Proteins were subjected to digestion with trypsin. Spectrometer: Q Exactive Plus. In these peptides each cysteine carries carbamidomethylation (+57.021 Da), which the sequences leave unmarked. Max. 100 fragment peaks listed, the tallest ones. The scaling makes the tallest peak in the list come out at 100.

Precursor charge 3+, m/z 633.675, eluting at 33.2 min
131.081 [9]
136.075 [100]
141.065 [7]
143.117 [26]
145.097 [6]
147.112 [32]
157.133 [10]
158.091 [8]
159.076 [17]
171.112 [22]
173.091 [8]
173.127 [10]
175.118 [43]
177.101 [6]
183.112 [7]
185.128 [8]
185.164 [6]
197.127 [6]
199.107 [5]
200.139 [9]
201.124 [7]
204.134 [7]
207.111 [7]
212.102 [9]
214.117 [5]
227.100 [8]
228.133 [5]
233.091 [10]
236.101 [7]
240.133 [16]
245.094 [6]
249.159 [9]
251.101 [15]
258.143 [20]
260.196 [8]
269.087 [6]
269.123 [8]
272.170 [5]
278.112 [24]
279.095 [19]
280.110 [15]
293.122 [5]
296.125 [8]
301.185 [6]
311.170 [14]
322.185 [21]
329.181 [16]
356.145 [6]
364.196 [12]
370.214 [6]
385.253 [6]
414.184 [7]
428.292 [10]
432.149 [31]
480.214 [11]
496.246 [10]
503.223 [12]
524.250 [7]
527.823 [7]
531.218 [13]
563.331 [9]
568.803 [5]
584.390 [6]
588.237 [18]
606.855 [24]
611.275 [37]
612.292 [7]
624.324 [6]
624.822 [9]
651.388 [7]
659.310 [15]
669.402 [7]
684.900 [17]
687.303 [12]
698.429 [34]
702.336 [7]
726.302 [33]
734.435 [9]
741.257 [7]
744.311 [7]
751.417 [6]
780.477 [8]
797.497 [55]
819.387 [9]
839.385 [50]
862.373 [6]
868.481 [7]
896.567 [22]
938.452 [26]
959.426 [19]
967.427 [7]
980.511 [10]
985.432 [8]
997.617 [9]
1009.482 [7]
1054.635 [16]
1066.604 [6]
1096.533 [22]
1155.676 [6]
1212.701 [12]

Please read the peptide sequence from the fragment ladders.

Precursor neutral mass is 1898.003 Da (m/z 633.675, charge state 3+).

y ions, from the C-terminus, starting at water plus a proton (19.018):
y1 147.112: +128.094 = K
y2 260.196: +113.084 = L/I
y4 428.292: +168.096 = tentatively A + P, order unknown
y5 584.390: +156.098 = R
y6 698.429: +114.039 = N
y7 797.497: +99.068 = V
y8 896.567: +99.070 = V
y9 997.617: +101.050 = T
y10 1054.635: +57.018 = G
y11 1155.676: +101.041 = T
y12 1212.701: +57.025 = G
Subtracting the last y ion from MH+: 686.31 = an open gap

b ions in order from the N-terminus, measured from a proton (1.007):
b2 279.095: +278.088 = tentatively D + Y, or M + M(+15.99), order unknown
b3 432.149: +153.054 = H(+15.99)
b4 531.218: +99.069 = V
b5 588.237: +57.019 = G
b6 687.303: +99.066 = V

These singly charged ions give only part of the sequence: [278.088 Da]H[Oxidation]VGVGTGTVVNR[168.096 Da]LK. L stands for leucine or isoleucine, which have the same mass.

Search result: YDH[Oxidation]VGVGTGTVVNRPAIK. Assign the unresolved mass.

The gap of 278.088 is YD, calculated 278.090.
The gap of 168.096 is PA, calculated 168.090.
Total: 1898.001 Da calculated, 1898.003 Da from the precursor.

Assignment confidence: 90%
Labelled peaks: 147.11 = y1+, 260.20 = y2+, 428.29 = y4+, 584.39 = y5+, 698.43 = y6+, 797.50 = y7+, 896.57 = y8+, 997.62 = y9+, 1054.64 = y10+, 527.82 = y10++, 1155.68 = y11+, 1212.70 = y12+, 606.86 = y12++, 684.90 = y14++, 734.44 = y15++, 868.48 = y17++, 279.10 = b2+, 432.15 = b3+, 531.22 = b4+, 588.24 = b5+, 687.30 = b6+, 780.48 = y7-NH3+, 414.18 = b8-H2O++, 985.43 = b10-H2O+, 251.10 = a2+, 503.22 = a4+, 659.31 = a6+, 214.12 = int(GVG), 240.13 = int(VGT-H2O), 258.14 = int(VGT), 136.08 = Imm-Y